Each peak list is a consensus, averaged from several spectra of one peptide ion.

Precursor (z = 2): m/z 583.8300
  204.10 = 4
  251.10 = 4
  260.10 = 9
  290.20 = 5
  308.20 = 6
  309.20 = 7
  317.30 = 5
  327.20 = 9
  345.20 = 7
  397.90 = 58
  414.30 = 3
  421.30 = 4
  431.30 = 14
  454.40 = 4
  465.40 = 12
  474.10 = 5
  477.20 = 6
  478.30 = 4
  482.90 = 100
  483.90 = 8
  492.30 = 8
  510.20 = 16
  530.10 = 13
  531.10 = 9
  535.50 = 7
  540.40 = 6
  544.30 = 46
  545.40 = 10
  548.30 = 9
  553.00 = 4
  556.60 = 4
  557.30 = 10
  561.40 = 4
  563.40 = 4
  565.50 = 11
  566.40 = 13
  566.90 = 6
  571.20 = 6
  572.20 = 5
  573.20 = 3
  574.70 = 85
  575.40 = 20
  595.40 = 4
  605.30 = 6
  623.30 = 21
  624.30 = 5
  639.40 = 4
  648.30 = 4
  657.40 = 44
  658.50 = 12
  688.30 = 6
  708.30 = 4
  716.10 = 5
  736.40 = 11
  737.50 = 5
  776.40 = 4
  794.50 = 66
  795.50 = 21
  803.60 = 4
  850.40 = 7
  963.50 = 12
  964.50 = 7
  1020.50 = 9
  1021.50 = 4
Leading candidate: SDGIHIINLGK (secure)
Explained intensity: 72%
Bonds covered: 10 of 10
Source protein: Small ribosomal subunit protein uS2B (rps002, Q9P546)
Taxon: Schizosaccharomyces pombe
Peak identities: 204.10 [y2] | 317.30 [y3] | 431.30 [y4] | 544.30 [y5] | 657.40 [y6] | 794.50 [y7] | 397.90 [y7²⁺] | 454.40 [y8²⁺] | 482.90 [y9²⁺] | 540.40 [y10²⁺] | 260.10 [b3] | 510.20 [b5] | 623.30 [b6] | 736.40 [b7] | 850.40 [b8] | 963.50 [b9] | 1020.50 [b10] | 414.30 [y4-NH3] | 639.40 [y6-H2O] | 492.30 [b5-H2O] | 605.30 [b6-H2O] | 345.20 [a4] | 574.70 [prec-H2O²⁺] | 545.40 [y5 M+1] | 624.30 [b6 M+1] | 658.50 [y6 M+1] | 737.50 [b7 M+1] | 795.50 [y7 M+1] | 1021.50 [b10 M+1]

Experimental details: Source organism: Schizosaccharomyces pombe. Precursors were fragmented using CID. Fragment tolerance: 0.5 m/z.